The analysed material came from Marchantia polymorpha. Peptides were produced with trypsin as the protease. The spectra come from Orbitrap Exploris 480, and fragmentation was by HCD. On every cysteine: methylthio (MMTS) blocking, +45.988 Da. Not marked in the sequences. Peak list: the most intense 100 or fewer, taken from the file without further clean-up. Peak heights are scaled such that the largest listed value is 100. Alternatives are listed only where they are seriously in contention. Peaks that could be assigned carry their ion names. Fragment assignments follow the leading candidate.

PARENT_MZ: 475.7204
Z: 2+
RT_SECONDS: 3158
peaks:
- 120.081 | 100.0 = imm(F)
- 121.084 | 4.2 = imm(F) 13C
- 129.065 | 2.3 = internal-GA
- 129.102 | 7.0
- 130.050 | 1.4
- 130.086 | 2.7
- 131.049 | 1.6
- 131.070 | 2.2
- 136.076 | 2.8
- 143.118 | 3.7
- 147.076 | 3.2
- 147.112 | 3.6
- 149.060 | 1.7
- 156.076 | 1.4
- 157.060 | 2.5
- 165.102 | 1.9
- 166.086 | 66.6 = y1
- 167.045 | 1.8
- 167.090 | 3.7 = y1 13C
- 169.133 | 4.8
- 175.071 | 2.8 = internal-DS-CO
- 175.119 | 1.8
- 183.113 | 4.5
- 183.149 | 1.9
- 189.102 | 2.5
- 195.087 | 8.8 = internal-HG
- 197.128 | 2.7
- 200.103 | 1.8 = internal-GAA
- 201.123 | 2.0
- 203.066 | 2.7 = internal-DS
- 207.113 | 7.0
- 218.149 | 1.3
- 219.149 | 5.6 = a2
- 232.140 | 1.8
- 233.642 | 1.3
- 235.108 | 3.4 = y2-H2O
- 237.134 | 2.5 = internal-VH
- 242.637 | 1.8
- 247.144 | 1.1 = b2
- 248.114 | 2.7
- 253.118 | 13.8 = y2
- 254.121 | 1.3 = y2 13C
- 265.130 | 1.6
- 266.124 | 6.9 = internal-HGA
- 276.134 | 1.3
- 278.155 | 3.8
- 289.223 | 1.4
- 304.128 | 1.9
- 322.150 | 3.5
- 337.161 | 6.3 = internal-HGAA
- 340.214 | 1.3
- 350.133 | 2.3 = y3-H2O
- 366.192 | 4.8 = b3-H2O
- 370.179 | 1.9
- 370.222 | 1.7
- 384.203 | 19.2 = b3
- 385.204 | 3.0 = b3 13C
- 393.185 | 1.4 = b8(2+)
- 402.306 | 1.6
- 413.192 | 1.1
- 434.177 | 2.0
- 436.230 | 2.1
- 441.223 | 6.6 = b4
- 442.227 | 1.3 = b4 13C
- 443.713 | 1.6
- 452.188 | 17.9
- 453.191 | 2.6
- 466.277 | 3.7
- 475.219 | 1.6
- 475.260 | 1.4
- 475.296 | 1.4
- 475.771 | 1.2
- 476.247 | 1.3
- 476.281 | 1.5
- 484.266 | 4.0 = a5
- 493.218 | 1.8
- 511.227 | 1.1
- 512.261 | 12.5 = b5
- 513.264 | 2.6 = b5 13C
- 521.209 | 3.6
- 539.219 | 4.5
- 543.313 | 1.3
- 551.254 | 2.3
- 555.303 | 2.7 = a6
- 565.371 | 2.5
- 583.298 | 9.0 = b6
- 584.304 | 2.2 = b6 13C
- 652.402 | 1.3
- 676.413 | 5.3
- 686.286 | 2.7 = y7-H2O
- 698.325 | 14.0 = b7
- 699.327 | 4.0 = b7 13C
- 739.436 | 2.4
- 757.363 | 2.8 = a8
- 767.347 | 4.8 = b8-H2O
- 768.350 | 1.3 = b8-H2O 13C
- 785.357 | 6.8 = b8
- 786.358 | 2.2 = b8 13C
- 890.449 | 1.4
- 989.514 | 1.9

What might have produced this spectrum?
FVHGAADSF
Probability: 0.99
Alternative assignments: nothing close

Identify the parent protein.
23 kDa subunit of oxygen evolving system of photosystem II (AXG93_509s1060, A0A176W9F6), residues 396 to 404 (not unique: other genes encoding it, 1).